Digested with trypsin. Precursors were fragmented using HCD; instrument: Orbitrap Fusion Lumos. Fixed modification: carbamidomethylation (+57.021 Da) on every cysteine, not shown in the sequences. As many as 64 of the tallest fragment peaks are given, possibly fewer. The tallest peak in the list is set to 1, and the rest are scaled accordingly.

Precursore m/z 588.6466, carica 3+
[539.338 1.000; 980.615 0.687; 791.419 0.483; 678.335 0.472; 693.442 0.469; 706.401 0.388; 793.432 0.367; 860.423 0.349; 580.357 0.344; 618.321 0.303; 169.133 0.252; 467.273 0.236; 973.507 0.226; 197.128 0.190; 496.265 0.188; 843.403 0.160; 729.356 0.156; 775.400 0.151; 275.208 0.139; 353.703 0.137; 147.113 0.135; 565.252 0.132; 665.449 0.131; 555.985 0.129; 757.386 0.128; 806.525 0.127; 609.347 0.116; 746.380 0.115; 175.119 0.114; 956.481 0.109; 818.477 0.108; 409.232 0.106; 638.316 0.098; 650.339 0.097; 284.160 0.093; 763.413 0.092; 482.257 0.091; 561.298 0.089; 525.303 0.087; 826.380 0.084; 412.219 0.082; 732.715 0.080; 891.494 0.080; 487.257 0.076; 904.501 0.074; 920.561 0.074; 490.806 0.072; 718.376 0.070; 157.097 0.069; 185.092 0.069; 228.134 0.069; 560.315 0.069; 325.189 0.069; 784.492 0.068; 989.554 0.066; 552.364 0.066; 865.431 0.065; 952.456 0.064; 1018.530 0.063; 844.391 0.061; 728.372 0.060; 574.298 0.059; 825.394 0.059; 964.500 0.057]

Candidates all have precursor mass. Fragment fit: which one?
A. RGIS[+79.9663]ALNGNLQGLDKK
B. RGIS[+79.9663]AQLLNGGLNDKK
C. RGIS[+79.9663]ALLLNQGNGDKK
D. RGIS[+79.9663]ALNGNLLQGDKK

C, RGIS[+79.9663]ALLLNQGNGDKK.

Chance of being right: 99%
Peak labels:
  147.113 y1
  228.134 int. LN
  275.208 y2
  467.273 b5-98
  487.257 y9^2+
  555.985 parent-98^3+
  561.298 y5
  565.252 b5
  580.357 b6-98
  618.321 y6
  650.339 b12-18^2+
  678.335 b6
  693.442 b7-98
  728.372 y7-18
  729.356 y7-17
  746.380 y7
  791.419 b7
  806.525 b8-98
  843.403 y8-17
  860.423 y8
  904.501 b8
  920.561 b9-98
  956.481 y9-17
  973.507 y9